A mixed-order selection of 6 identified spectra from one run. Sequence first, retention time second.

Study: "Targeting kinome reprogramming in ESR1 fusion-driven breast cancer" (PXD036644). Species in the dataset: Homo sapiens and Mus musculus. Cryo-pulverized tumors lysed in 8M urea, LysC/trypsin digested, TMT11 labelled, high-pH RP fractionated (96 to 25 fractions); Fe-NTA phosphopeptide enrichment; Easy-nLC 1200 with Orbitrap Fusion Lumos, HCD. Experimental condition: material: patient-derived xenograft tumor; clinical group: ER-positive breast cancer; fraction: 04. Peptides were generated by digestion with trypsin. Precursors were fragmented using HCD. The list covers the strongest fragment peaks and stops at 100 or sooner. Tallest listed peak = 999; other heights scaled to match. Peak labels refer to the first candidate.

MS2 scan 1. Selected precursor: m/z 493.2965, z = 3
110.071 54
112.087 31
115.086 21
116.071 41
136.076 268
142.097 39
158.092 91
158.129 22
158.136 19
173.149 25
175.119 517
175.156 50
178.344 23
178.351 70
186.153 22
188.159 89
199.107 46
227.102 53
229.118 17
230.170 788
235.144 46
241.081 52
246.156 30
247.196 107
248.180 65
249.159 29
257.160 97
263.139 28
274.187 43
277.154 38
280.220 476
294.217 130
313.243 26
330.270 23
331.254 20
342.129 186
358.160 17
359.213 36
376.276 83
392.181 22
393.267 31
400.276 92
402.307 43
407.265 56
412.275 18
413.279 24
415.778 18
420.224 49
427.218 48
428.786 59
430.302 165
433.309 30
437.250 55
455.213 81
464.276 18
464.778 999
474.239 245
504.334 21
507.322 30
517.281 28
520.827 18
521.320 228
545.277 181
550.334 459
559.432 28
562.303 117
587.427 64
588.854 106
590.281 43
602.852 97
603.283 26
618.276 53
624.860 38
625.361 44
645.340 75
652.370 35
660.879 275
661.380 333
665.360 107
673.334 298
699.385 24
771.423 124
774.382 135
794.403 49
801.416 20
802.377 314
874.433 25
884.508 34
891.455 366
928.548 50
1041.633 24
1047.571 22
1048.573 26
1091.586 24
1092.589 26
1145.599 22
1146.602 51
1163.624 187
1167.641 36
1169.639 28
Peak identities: b_4^2 464.778, tag ion 230.170, y_1 175.119, y_4 550.334, y_7 891.455, imm(Y) 136.076, b_5^2 521.320, PED internal 342.129, b_1^2 294.217, y_5 665.360, b_6^2 602.852, y_2-NH3 257.160, y_1-NH3 158.092, PEDL internal 455.213, b_1 587.427, b_3^2 407.265, y_3 437.250, PEDLY internal 618.276, b_4 928.548, y_3-NH3 420.224, y_6 794.403, y_2 274.187, imm(R-NH3) 112.087, a_1 559.432, y_7-NH3 874.433, b_5 1041.633, DLY internal 392.181, EDL internal 358.160
Best match: (tmt)-K(tmt)PEDLYVR
Reliability: confident, 99%
Other candidates: none close
RT: 41.8 min

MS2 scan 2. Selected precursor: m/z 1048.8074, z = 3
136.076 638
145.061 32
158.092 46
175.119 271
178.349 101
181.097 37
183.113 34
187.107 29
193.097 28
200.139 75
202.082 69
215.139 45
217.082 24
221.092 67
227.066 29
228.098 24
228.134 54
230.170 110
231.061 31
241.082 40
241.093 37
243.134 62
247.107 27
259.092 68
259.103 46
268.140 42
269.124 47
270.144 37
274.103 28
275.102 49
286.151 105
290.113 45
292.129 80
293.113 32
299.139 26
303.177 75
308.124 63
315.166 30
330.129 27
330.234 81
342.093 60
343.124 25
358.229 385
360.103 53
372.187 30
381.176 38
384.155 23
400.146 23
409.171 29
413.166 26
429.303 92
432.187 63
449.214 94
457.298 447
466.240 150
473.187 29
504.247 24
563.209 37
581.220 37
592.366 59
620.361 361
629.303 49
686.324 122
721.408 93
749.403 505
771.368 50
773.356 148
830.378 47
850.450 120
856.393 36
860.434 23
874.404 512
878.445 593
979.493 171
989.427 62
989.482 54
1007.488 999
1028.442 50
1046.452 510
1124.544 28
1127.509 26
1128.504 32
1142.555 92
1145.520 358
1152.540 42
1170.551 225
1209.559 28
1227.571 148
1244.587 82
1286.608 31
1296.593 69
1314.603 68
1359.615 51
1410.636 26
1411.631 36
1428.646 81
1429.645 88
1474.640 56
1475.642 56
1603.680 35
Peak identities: b_6 1007.488, imm(Y) 136.076, b_5 878.445, y_7 874.404, y_9 1046.452, b_4 749.403, b_2 457.298, b_1 358.229, b_3 620.361, y_10 1145.520, y_1 175.119, b_7 1170.551, a_6 979.493, y_3 466.240, b_8 1227.571, y_6 773.356, y_5 686.324, a_5 850.450, tag ion 230.170, y_2-NH3 286.151, y_3-NH3 449.214, a_4 721.408, a_7 1142.555, a_2 429.303, b_10 13C 1429.645, y_11 1244.587, b_10 1428.646, a_1 330.234, YQ internal 292.129, NL-CO internal 200.139, y_2 303.177, SN internal 202.082, b_9-H2O 1296.593, EE internal 259.092, b_9 1314.603, YG internal 221.092, YGS internal 308.124, LE internal 243.134, y_8 989.427, EDD-H2O internal 342.093, a_3 592.366, y_13 13C 1475.642, y_13 1474.640, NL internal 228.134, b_6-H2O 989.482, EDD internal 360.103, y_12 1359.615, y_9-H2O 1028.442, y_4 629.303, YE-H2O internal 275.102, GSN internal 259.103, y_1-NH3 158.092, YGS-H2O internal 290.113, LE-CO internal 215.139, b_7-H2O 1152.540, EE-H2O internal 241.082, GSN-H2O internal 241.093, b_10-NH3 1411.631, y_7-H2O 856.393, y_14 1603.680, YE internal 293.113, y_10-NH3 1128.504, GS internal 145.061, a_9 1286.608, DD internal 231.061, GSNL internal 372.187, SNL internal 315.166, LEDD internal 473.187, TSGY internal 409.171, YG-CO internal 193.097, b_8-H2O 1209.559, GDT internal 274.103, DDV internal 330.129, b_10-H2O 1410.636, y_10-H2O 1127.509, DT internal 217.082, b_5-H2O 860.434, GYY internal 384.155
Best match: (tmt)-QVYEEEYGSNLEDDVVGDTSGYYQR
Reliability: confident, 99%
Other candidates: none close
RT: 71.8 min

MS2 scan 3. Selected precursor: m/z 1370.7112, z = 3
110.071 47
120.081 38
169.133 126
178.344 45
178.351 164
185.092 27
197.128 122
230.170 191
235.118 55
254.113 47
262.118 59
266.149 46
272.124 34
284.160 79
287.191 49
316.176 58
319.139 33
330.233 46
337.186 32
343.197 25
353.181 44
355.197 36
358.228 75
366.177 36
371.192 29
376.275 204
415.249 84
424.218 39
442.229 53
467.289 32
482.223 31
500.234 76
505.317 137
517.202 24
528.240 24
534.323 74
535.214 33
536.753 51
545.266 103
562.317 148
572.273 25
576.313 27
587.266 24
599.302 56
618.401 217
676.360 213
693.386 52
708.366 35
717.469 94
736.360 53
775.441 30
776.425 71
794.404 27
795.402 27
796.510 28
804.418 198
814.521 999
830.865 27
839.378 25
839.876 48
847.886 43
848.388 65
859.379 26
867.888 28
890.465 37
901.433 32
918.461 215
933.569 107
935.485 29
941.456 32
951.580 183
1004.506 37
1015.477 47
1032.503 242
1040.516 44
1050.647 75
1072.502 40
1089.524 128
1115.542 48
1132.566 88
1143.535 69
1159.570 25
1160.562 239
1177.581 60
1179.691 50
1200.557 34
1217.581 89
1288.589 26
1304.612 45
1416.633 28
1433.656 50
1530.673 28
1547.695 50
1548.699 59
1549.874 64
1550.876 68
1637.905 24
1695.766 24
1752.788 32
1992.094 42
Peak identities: y_5 814.521, b_8 1032.503, b_10 1160.562, y_3 618.401, b_7 918.461, b_5 676.360, y_1 376.275, b_6 804.418, tag ion 230.170, y_6 951.580, b_4 562.317, y_2 505.317, b_9 1089.524, VP-CO internal 169.133, VP internal 197.128, y_6-H2O 933.569, y_4 717.469, b_11 1217.581, a_10 1132.566, b_3 415.249, PVS internal 284.160, PSSVE internal 500.234, y_7 1050.647, b_2 358.228, a_4 534.323, a_6 776.425, b_10-NH3 1143.535, y_12 13C 1550.876, y_12 1549.874, b_14 13C 1548.699, FN internal 262.118, PSSVEV internal 599.302, HP internal 235.118, PVSAS internal 442.229, b_14 1547.695, y_8 1179.691, b_13 1433.656, b_1 287.191, imm(H) 110.071, b_8-NH3 1015.477, SPS-H2O internal 254.113, PVS-H2O internal 266.149, a_2 330.233, b_12 1304.612, b_9-NH3 1072.502, imm(F) 120.081, a_8 1004.506, a_7 890.465, EVH internal 366.177, PVSA internal 355.197, b_11-NH3 1200.557, SPS internal 272.124, GFN internal 319.139, y_6-H2O^2 467.289, b_7-NH3 901.433, y_12^2 775.441, PSSV internal 371.192, b_14-NH3 1530.673, b_13-NH3 1416.633, y_5-H2O 796.510, SP internal 185.092
Best match: (tmt)-GAGFNQNNGAGSENFGLGVVPVSASPSSVEVHPVLEK(tmt)
Reliability: confident, 99%
Other candidates: none close
RT: 86.9 min

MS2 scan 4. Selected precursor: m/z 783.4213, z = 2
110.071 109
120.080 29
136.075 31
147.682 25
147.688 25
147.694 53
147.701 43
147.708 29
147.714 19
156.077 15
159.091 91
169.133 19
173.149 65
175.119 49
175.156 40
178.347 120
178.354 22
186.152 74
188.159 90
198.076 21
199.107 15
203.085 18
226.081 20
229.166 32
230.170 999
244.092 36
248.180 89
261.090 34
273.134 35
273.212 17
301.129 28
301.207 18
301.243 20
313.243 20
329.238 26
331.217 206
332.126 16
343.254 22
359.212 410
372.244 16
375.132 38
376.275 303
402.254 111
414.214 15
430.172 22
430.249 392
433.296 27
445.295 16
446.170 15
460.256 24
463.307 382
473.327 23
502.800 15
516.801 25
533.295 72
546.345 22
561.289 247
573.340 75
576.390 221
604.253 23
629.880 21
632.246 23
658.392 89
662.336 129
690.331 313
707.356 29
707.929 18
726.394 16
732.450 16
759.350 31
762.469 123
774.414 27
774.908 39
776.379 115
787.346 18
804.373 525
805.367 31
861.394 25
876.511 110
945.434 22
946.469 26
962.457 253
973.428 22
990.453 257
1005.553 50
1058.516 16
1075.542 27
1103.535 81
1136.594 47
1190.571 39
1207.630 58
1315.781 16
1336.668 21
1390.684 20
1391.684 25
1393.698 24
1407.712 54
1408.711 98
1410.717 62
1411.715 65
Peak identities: tag ion 230.170, b_5 804.373, b_1 359.212, b_2 430.249, y_2 463.307, b_4 690.331, y_1 376.275, b_6 990.453, a_6 962.457, b_3 561.289, y_3 576.390, a_1 331.217, a_4 662.336, y_4 762.469, a_5 776.379, a_2 402.254, y_5 876.511, imm(W) 159.091, b_7 1103.535, a_3 533.295, y_8 1207.630, y_6 1005.553, y_7 1136.594, b_8 1190.571, p-NH3^2 774.908, MEN internal 375.132, EN internal 244.092, NW-CO internal 273.134, ME internal 261.090, NW internal 301.129, a_7 1075.542, p-H2O^2 774.414, ENW internal 430.172, b_6-NH3 973.428, EN-H2O internal 226.081, b_5-NH3 787.346, AM internal 203.085, y_2-H2O 445.295, AME internal 332.126, AMEN internal 446.170, NWI internal 414.214
Best match: (tmt)-EAMENWISK(tmt)
Reliability: confident, 99%
Other candidates: none close
RT: 66.3 min

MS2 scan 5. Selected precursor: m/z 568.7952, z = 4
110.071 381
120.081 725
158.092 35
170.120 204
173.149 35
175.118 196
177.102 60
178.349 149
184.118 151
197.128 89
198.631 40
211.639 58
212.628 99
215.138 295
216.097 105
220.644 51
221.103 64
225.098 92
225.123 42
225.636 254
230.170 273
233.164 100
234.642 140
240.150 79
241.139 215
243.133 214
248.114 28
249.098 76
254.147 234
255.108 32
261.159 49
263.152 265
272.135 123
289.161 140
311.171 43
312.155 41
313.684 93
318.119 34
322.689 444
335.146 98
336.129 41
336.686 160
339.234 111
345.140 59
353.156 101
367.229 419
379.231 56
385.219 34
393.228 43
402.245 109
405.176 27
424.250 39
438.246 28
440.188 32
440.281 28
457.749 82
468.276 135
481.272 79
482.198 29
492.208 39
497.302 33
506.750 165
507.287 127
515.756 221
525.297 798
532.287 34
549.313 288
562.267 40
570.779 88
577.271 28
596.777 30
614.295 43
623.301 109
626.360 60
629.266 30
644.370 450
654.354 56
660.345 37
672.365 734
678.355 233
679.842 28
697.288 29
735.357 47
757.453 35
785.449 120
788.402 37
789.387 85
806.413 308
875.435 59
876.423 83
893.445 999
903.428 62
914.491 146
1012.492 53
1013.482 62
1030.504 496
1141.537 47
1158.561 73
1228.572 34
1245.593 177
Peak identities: y_7 893.445, b_3 525.297, b_4 672.365, imm(F) 120.081, y_8 1030.504, a_4 644.370, b_1 367.229, imm(H) 110.071, y_6 806.413, LE-CO internal 215.138, y_4 549.313, tag ion 230.170, b_3^2 263.152, b_2-H2O^2 225.636, b_3-H2O^2 254.147, y_5 678.355, y_8^2 515.756, LE internal 243.133, y_1 175.118, y_10 1245.593, y_8-H2O^2 506.750, b_4^2 336.686, b_1^2 184.118, b_6 914.491, y_2 289.161, b_2^2 234.642, b_2 468.276, b_3-H2O 507.287, y_2-NH3 272.135, b_5 785.449, a_1 339.234, y_10^2 623.301, y_3 402.245, SQ internal 216.097, SQH internal 353.156, FL-CO internal 233.164, SQH-H2O internal 335.146, HS internal 225.098, y_9-H2O^2 570.779, y_6-NH3 789.387, y_7-NH3 876.423, b_6^2 457.749, y_9 1158.561, y_8-NH3 1013.482, y_7-H2O 875.435, SQE internal 345.140, b_4-H2O 654.354, y_8-H2O 1012.492, FL internal 261.159, y_12-H2O^2 735.357, y_9-NH3 1141.537, b_5^2 393.228, y_10-H2O^2 614.295, LE-H2O internal 225.123, SQEF internal 492.208, y_6-H2O 788.402, y_5-H2O 660.345, a_5 757.453, y_1-NH3 158.092, y_10-NH3 1228.572, y_3-NH3 385.219, a_3 497.302, SQHS internal 440.188, HSQE internal 482.198, a_2 440.281, y_11^2 679.842, QEF internal 405.176
Best match: (tmt)-HTGFLEISQHSQEFINR
Reliability: confident, 99%
Other candidates: none close
RT: 54.0 min

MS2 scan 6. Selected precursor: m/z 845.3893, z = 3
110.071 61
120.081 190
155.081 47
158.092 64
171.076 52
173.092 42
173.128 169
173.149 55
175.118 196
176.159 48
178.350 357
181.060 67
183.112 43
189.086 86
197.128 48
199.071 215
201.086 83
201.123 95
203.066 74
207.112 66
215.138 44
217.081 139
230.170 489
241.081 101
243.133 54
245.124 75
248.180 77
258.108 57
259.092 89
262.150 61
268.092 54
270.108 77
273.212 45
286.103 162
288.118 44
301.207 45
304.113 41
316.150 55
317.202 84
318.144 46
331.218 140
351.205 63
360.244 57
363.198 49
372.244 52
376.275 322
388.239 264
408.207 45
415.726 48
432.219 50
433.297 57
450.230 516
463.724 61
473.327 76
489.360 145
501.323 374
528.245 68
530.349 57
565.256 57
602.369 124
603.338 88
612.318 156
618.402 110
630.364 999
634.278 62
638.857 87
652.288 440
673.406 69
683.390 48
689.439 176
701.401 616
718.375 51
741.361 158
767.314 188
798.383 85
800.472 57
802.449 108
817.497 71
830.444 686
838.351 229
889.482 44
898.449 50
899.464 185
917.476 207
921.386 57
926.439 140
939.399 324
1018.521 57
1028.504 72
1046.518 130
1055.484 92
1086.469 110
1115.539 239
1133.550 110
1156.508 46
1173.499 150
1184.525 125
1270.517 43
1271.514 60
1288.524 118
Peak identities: b_4 630.364, b_6 830.444, b_5 701.401, y_4 450.230, tag ion 230.170, y_6 652.288, b_3 501.323, y_9 939.399, b_2 388.239, b_9-H2O 1115.539, y_8 838.351, ES-H2O internal 199.071, b_7 917.476, y_1 175.118, imm(F) 120.081, y_7 767.314, b_7-H2O 899.464, SL-CO internal 173.128, SES-H2O internal 286.103, y_11 1173.499, ES internal 217.081, b_8 1046.518, a_4 602.369, y_12 1288.524, b_9 1133.550, y_10 1086.469, a_6 802.449, SL internal 201.123, ST internal 189.086, b_1 317.202, EA internal 201.086, AES-H2O internal 270.108, a_3 473.327, y_2-NH3 245.124, DS internal 203.066, b_8-H2O 1028.504, a_5 673.406, y_1-NH3 158.092, y_6-H2O 634.278, y_2 262.150, y_12-H2O 13C 1271.514, a_8 1018.521, a_2 360.244, y_9-H2O 921.386, y_5 565.256, SLD internal 316.150, LE internal 243.133, ST-H2O internal 171.076, y_4-H2O 432.219, y_3 363.198, b_5-H2O 683.390, TA-H2O internal 155.081, LE-CO internal 215.138, AES internal 288.118, a_7 889.482, SL-H2O internal 183.112, y_12-H2O 1270.517, TA internal 173.092, SES internal 304.113
Best match: (tmt)-SALEAESESLDSFTADSDSTSR
Reliability: confident, 99%
Other candidates: none close
RT: 66.9 min